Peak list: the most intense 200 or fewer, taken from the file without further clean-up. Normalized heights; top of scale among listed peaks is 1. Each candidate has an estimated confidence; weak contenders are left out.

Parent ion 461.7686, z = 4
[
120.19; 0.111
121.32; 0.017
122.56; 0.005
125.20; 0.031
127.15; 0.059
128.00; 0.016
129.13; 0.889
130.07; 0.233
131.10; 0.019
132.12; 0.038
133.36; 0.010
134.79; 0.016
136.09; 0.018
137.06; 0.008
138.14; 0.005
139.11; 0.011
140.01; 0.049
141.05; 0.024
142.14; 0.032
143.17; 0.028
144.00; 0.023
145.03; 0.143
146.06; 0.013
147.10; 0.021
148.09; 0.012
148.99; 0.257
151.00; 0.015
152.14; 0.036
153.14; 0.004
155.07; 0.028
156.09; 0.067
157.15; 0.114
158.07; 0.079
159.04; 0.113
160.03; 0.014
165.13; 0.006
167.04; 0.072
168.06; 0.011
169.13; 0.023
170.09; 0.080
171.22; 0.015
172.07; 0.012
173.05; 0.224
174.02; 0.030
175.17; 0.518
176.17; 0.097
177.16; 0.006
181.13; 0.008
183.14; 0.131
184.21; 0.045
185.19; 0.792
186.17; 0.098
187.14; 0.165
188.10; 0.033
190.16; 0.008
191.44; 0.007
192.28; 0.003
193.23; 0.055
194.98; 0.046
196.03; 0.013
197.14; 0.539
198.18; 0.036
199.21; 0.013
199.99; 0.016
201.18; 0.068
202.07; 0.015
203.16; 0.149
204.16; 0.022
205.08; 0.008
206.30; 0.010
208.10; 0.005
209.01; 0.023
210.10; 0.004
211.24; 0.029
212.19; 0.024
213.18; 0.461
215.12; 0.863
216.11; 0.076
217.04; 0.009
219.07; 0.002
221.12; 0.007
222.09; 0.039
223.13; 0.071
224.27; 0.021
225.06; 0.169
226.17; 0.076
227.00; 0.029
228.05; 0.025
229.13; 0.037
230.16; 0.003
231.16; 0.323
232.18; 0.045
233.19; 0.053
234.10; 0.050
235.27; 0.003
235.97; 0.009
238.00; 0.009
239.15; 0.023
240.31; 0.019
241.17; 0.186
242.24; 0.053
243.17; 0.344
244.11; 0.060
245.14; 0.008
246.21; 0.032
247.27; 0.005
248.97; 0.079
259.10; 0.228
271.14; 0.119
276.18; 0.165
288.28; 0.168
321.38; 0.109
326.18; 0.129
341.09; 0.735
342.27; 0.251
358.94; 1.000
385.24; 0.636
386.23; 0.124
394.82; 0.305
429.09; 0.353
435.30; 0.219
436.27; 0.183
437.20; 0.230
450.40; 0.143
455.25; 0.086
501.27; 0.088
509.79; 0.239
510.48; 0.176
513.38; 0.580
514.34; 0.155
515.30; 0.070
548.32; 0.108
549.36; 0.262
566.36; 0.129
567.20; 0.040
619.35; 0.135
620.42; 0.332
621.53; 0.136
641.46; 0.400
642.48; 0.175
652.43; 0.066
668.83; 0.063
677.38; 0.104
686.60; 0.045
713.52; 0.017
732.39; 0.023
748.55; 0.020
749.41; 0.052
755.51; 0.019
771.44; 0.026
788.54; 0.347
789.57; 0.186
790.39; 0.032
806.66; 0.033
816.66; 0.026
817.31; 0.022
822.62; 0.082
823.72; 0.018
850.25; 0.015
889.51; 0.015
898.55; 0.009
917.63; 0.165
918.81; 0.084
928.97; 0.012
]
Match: VIEIEELTEFKKPIR
Confidence in the match: high
Close rivals: none close
Calculated monoisotopic mass: 1843.0455 Da
Matched intensity: 31%
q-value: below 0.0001
From protein: Phenylalanine--tRNA ligase beta subunit (pheT, I7G3K9)
Neutral mass: 1843.045 Da
Peak annotations:
Imm-F	120.19
y1-H2O+	157.15
y1+	175.17
a2+	185.19
b2+	213.18
y2+	288.28
y5++	321.38
y3+	385.24
y3+ isotope	386.23
y6++	394.82
b4+ or b8-H2O++	455.25
y8++	509.79
y4+	513.38
y4+ isotope	514.34
y9++ or b5-H2O+	566.36
y5+	641.46
y5+ isotope	642.48
y6+	788.54
y6+ isotope	789.57
y7+	917.63
y7+ isotope	918.81

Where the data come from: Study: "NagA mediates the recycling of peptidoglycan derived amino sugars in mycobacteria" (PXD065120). Organism: Mycolicibacterium smegmatis. Sample details: material: whole cells; medium: Middlebrook 7H9; time: mid-exponential phase (OD600 0.8); genotype: wild type. The proteins underwent trypsin digestion. What were the spectra measured on? Orbitrap Fusion. Expect fragment mass errors of up to 0.5 m/z.